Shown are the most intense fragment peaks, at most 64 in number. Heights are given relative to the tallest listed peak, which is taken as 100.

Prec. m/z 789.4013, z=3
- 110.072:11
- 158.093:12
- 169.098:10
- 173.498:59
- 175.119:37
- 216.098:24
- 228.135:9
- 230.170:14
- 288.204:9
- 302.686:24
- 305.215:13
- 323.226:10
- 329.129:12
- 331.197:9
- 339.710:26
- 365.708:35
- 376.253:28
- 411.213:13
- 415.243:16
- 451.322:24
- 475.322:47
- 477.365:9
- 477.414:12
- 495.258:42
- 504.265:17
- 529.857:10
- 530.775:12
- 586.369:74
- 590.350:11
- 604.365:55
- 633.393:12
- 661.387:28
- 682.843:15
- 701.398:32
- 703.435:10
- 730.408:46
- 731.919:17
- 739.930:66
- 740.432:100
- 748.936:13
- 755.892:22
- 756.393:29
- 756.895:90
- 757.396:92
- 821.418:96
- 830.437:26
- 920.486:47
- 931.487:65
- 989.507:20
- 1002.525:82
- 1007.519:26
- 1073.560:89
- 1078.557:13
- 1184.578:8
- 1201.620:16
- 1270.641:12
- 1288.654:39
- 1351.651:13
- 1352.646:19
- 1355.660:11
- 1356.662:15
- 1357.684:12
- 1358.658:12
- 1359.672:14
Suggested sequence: (tmtpro)-AVEGC(cam)VSASQAATEDGQLLR
Conf.: near certain, 99%
Close rivals: none in contention
Modified residues: a TMTpro tag on the N-terminus and carbamidomethylation on C5; Elemental formula: C91[13C]7H165N27[15N]2O36S; Matched intensity: 48%; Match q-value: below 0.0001; Measured neutral mass: 2365.182 Da; Stretches of unproven order: G16-L18
Ions assigned:
175.119 y1
288.204 y2
586.369 y5
701.398 y6
830.437 y7
931.487 y8
1002.525 y9
1073.560 y10
1201.620 y11
1288.654 y12
376.253 b1
475.322 b2
604.365 b3
661.387 b4
821.418 b5
920.486 b6
1007.519 b7
1078.557 b8
158.093 y1-NH3
1270.641 y12-H2O
989.507 b7-H2O
633.393 a4
216.098 int(SQ)
305.215 intact tag

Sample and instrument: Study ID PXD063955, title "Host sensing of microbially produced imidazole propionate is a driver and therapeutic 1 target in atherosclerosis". The biological material was derived from Mus musculus. The proteins underwent trypsin digestion. Instrument used: Orbitrap Fusion. Fragmentation used: HCD.